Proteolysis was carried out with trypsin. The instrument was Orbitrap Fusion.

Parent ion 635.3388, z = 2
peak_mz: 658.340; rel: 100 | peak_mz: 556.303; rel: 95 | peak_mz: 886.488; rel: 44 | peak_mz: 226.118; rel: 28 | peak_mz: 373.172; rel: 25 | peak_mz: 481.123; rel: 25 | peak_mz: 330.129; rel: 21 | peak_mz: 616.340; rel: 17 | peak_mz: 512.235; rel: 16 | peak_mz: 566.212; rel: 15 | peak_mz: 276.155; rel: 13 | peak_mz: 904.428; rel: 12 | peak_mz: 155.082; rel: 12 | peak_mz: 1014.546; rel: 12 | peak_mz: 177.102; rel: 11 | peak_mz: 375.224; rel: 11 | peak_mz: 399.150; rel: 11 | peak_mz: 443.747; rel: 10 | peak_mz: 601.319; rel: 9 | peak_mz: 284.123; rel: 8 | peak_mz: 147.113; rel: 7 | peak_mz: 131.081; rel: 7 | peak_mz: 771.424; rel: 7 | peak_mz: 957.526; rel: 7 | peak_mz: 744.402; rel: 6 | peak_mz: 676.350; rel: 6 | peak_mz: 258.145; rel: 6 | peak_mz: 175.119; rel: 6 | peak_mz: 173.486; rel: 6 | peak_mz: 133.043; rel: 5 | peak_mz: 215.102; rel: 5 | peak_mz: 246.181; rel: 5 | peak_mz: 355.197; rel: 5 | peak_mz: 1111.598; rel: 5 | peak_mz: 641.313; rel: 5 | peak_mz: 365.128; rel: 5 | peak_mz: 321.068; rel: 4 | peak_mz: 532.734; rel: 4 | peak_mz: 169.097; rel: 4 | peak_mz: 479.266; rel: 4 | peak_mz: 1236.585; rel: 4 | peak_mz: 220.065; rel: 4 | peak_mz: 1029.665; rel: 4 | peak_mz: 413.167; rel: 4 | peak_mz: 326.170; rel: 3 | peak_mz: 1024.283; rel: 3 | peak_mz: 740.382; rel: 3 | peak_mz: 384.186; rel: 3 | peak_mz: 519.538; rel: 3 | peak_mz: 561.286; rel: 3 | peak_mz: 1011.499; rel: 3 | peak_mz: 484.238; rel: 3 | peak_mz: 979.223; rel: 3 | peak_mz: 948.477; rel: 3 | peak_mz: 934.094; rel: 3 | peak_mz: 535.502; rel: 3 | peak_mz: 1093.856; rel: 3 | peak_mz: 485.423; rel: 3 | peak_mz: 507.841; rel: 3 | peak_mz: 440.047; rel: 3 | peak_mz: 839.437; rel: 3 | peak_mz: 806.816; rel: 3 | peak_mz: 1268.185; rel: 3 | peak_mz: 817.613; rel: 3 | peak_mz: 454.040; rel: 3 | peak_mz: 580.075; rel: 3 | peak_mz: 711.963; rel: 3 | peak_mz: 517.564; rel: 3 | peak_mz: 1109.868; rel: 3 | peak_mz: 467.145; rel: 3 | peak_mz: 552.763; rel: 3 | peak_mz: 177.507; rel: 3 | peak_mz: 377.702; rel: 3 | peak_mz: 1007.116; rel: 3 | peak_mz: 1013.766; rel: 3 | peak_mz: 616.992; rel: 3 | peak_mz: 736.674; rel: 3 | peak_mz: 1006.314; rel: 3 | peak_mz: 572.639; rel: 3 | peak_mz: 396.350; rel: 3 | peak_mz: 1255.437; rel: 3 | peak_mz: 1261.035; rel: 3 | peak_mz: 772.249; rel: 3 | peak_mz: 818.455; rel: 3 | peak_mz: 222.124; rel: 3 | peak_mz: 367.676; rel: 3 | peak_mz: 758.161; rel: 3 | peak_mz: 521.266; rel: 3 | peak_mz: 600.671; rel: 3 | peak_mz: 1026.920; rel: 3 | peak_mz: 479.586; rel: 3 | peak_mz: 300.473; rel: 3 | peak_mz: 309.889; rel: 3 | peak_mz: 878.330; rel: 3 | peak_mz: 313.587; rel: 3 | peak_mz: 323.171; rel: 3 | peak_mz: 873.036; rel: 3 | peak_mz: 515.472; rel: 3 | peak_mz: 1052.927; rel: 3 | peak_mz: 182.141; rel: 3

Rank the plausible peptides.
SAPGAPITEAEVK 99%

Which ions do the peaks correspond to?
- y1, 147.113
- y2, 246.181
- y3, 375.224
- y6, 676.350
- y8, 886.488
- y8 2+, 443.747
- y9, 957.526
- y9 2+, 479.266
- y10, 1014.546
- y11, 1111.598
- y11 2+, 556.303
- b5, 384.186
- y6-H2O, 658.340
- y7-H2O, 771.424
- a2, 131.081
- internal-PG, 155.082
- internal-AP, 169.097
- internal-APG, 226.118
- internal-PGAP, 323.171
- internal-EAE, 330.129
- internal-PITEAE, 641.313

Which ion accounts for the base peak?
m/z 658.340 is assigned as y6-H2O, that is, the last 6 residues (TEAEVK), charge 1+ after loss of water.